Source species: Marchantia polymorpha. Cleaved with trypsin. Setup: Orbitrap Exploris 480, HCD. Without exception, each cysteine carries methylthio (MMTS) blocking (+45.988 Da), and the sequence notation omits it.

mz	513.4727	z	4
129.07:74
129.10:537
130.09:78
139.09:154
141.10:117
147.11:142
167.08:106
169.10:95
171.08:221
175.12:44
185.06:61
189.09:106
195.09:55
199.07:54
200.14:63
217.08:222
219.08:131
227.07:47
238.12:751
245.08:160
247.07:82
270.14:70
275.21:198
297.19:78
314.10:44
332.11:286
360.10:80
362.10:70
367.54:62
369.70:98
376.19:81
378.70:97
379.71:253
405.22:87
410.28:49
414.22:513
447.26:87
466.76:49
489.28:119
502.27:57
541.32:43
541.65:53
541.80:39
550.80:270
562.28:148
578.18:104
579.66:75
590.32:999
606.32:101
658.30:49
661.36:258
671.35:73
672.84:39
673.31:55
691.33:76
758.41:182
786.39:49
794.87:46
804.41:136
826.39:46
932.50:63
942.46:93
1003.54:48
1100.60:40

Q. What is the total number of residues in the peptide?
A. It contains 18 residues.

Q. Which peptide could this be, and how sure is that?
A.
* TDDMDEDEPAKLEN(+0.98)GDKK, 99%

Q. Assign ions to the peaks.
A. y1-18 129.10, b3 332.11, y10^2 550.80, b2 217.08, y2 275.21, y5 562.28, y1 147.11, y7 804.41, a2 189.09, b5 578.18, y11-18^2 606.32, y4 447.26, DED internal 360.10, y1-17 130.09, PAK internal 297.19, y6 691.33, DDM internal 362.10, y8 932.50, y10^3 367.54, y9^2 502.27, y6-18 673.31, b2-18 199.07, PAKL internal 410.28, y8^2 466.76, y7-18 786.39, y9 1003.54, y14^2 794.87, b3-18 314.10, y10 1100.60, y12^2 672.84, y10-18^2 541.80

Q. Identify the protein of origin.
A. Nucleolar protein 56 (AXG93_2415s1090, A0A176VUP9), residues 480 to 497.

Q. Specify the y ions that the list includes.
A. y1, y2, y4, y5, y6, y7, y8, y9, y10, y12 and y14.

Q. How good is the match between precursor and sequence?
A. The error is -3.3 ppm relative to the theoretical m/z of 513.4744.